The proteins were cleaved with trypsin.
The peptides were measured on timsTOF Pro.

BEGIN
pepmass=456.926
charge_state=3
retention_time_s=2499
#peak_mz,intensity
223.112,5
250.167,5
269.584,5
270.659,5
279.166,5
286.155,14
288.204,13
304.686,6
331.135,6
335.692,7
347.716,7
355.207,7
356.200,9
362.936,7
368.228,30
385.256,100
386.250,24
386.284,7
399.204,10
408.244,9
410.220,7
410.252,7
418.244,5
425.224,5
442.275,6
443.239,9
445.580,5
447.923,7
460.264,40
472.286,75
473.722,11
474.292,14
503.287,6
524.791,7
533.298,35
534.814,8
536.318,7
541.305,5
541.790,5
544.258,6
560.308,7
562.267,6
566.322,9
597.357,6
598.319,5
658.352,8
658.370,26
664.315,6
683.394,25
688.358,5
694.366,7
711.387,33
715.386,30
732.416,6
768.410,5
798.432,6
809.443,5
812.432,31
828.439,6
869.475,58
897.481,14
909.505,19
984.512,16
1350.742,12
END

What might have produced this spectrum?
(+27.99)-FKRPPGWSPLR
Confidence: 90%

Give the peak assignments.
288.204: y2
385.256: y3
472.286: y4
658.370: y5
715.386: y6
812.432: y7
909.505: y8
533.298: y9²⁺
597.357: y10²⁺
460.264: b3
279.166: b4²⁺
711.387: b6
356.200: b6²⁺
897.481: b7
984.512: b8
368.228: y3-NH3
524.791: y9-NH3²⁺
286.155: b2-H2O
443.239: b3-NH3
694.366: b6-NH3
869.475: a7

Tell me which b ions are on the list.
b3, b4, b6, b7 and b8.

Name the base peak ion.
The identity of the m/z 385.256 peak is y3: the last 3 residues (PLR), charge 1+.